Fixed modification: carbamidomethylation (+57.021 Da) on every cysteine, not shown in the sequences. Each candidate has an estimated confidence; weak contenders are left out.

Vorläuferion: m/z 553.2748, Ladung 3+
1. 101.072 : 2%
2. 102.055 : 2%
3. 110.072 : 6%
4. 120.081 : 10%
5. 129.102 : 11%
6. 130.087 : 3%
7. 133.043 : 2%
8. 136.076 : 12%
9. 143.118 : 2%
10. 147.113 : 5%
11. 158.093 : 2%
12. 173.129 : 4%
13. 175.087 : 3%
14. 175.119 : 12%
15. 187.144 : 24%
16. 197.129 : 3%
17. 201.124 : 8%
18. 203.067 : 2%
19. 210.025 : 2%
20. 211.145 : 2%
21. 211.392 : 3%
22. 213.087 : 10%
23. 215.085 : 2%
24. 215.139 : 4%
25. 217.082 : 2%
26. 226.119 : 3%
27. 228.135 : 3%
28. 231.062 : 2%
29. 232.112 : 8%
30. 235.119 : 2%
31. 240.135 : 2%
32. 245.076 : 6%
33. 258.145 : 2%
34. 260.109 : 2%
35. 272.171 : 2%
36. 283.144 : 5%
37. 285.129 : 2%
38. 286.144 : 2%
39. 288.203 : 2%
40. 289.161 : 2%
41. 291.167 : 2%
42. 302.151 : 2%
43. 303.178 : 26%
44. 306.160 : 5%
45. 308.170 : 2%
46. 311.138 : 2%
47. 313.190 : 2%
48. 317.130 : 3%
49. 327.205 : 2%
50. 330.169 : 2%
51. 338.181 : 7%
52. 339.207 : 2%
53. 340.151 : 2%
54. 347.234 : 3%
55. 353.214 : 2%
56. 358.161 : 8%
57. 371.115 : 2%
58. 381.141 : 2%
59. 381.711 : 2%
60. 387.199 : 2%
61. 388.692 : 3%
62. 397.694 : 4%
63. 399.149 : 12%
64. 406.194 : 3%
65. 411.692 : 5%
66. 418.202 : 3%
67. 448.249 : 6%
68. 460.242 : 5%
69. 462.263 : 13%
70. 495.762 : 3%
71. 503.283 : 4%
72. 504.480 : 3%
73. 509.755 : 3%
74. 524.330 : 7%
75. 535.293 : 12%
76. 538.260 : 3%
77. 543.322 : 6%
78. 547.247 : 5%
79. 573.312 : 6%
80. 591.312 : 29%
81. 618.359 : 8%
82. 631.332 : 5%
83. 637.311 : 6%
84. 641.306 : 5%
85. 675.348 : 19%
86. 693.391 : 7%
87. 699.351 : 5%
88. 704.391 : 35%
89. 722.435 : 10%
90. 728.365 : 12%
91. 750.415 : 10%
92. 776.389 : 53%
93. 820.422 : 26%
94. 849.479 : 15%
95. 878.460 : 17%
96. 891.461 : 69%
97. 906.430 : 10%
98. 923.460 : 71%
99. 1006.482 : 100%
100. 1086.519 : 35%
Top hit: TIEDLYFTKEDQR
Est. probability: 99%
Alternative assignments: none
Monoisotopic mass: 1656.7995 Da | Error: +1.8 ppm | Bond coverage: 9 of 12 | From protein: Uncharacterized protein (PPAR00522_LOCUS6700, A0A7S0USD0) | Position in protein: 39-51 | Neutral mass: 1656.803 Da | Order not fixed by the main ion series: T1-I2, E3-L5
Ions assigned: imm(Q) 101.072; imm(E) 102.055; imm(F) 120.081; imm(Y) 136.076; y1-NH3 158.093; y1 175.119; a2 187.144; b2-H2O 197.129; b2 215.139; y2 303.178; IED-H2O internal 340.151; IED internal 358.161; y3 418.202; y4 547.247; y5 675.348; y6 776.389; y7-NH3 906.430; y7 923.460; y8 1086.519

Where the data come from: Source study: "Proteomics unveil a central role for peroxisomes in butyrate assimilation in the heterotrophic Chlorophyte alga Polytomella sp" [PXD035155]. Sample from Polytomella sp. SAG 198.80. The protease here was trypsin. The instrument used was Q Exactive HF.